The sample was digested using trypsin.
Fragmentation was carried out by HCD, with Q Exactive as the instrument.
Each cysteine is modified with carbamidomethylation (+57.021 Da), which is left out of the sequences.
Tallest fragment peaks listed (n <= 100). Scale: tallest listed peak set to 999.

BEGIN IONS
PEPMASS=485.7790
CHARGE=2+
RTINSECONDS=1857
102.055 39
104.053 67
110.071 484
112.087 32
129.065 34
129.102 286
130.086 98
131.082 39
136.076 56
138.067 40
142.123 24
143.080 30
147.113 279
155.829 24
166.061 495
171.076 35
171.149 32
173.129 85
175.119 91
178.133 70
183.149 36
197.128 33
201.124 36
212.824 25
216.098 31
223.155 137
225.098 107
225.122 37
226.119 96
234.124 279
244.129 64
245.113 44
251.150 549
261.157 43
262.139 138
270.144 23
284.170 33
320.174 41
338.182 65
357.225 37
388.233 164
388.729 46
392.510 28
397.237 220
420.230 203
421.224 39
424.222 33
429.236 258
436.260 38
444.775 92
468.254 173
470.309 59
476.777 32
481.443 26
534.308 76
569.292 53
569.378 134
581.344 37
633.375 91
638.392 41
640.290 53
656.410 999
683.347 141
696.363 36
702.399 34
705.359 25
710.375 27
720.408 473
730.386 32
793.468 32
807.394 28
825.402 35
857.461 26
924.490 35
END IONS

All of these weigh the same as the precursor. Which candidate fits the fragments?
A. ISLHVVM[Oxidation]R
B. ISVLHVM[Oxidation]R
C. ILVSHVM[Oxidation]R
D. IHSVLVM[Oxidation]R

Option D, IHSVLVM[Oxidation]R.

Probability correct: 99%
Ions assigned: 656.410 = y6-CH4SO, 251.150 = b2, 110.071 = imm. H, 720.408 = y6, 429.236 = y7²⁺, 397.237 = y7-CH4SO²⁺, 420.230 = y7-H2O²⁺, 223.155 = a2, 569.378 = y5-CH4SO, 175.119 = y1, 633.375 = y5, 534.308 = y4, 104.053 = imm. M, 338.182 = b3, 470.309 = y4-CH4SO, 320.174 = b3-H2O, 421.224 = y3, 357.225 = y3-CH4SO, 702.399 = y6-H2O, 476.777 = precursor-H2O²⁺, 112.087 = imm. R-NH3, 793.468 = y7-CH4SO, 857.461 = y7